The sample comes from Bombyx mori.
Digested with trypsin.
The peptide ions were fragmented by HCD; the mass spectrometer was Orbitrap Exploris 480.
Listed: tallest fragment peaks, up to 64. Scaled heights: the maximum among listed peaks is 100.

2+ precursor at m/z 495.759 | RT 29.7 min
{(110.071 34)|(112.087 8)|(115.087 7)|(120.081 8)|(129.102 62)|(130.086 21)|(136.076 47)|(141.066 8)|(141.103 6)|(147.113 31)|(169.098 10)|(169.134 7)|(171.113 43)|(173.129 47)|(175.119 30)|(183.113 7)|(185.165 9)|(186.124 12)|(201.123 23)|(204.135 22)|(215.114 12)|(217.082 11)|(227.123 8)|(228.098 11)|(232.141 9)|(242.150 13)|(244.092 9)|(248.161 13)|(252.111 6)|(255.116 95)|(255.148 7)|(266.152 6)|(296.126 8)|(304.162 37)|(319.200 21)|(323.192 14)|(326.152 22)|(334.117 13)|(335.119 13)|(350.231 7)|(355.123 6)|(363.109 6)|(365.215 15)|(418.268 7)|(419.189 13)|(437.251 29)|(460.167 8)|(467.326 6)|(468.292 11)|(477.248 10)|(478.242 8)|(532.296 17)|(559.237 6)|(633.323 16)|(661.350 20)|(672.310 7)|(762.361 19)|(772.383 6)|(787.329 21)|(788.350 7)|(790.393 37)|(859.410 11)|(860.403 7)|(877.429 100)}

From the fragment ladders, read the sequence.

Taking the precursor at m/z 495.759 with its charge of 2+, we get a neutral mass of 989.503 Da.

y ions: C-terminus first, starting mass water plus a proton (19.018):
y1 147.113: +128.095 = K
y2 248.161: +101.048 = T
y3 319.200: +71.039 = A
y4 418.268: +99.068 = V
y6 661.350: +243.082 = a gap, perhaps D + Q, or E + N, or G + W
y7 790.393: +129.043 = E
y8 877.429: +87.036 = S
Whole peptide (MH+) minus the last y ion: 113.08 = L/I

The b ions, taken from the N-terminus, build up from a proton (1.007):
b2 201.123: +200.116 = a gap, perhaps L/I + S, or T + V
b? 672.310: +471.187 = a stretch that the mass alone does not identify
From the final b ion to the full peptide (MH+, water subtracted): 300.19 = a stretch that the mass alone does not identify

Partial sequence: LSE[243.082]VATK. Mass does not tell L from I, so L stands for either.

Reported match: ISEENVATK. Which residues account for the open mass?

The gap of 243.082 is EN, calculated 243.086.
Total: 989.503 Da calculated, 989.503 Da from the precursor.

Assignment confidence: very strong, 99%
Annotated peaks:
129.102 y1-H2O
130.086 y1-NH3
147.113 y1
173.129 a2
183.113 b2-H2O
201.123 b2
248.161 y2
319.200 y3
418.268 y4
460.167 int SEEN
661.350 y6
672.310 b6
772.383 y7-H2O
790.393 y7
859.410 y8-H2O
860.403 y8-NH3
877.429 y8